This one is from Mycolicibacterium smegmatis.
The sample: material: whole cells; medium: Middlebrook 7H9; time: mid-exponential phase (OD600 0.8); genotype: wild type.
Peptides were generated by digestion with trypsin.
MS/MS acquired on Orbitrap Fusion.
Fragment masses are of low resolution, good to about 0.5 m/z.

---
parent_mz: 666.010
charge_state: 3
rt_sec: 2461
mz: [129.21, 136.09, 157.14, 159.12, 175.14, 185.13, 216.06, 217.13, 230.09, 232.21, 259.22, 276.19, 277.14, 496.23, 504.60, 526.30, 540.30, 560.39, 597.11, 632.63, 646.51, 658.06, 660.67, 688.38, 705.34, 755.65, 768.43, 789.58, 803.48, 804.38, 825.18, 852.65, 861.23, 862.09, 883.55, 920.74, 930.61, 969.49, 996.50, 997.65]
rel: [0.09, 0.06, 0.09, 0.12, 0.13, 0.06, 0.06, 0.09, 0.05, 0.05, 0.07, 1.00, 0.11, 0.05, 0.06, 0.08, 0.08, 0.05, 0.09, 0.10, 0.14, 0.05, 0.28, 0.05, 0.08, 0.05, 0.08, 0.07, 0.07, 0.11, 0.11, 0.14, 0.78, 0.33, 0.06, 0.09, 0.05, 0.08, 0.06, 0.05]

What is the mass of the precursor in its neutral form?
The m/z less the proton mass (1.00728), all multiplied by 3, is 1995.008 Da.

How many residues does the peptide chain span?
16 residues.

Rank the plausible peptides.
RTGRPYYNAIVWQDTR
Conf.: very high, 99%

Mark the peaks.
129.21	a1
136.09	imm(Y)
157.14	y1-H2O
159.12	imm(W)
175.14	y1
230.09	a2
259.22	y2-NH3
276.19	y2
540.30	b9 2+ or a5
597.11	b10 2+
646.51	b11 2+
688.38	y5-NH3
705.34	y5
803.48	b13 2+
804.38	y6
861.23	b14 2+
920.74	y15 2+

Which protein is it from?
Glycerol kinase (glpK, I7FVN6), residues 91 to 106.

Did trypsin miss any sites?
1, on the C-terminal side of R1.

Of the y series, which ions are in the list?
y1, y2, y5, y6 and y15.

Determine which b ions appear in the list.
b10, b11, b13 and b14.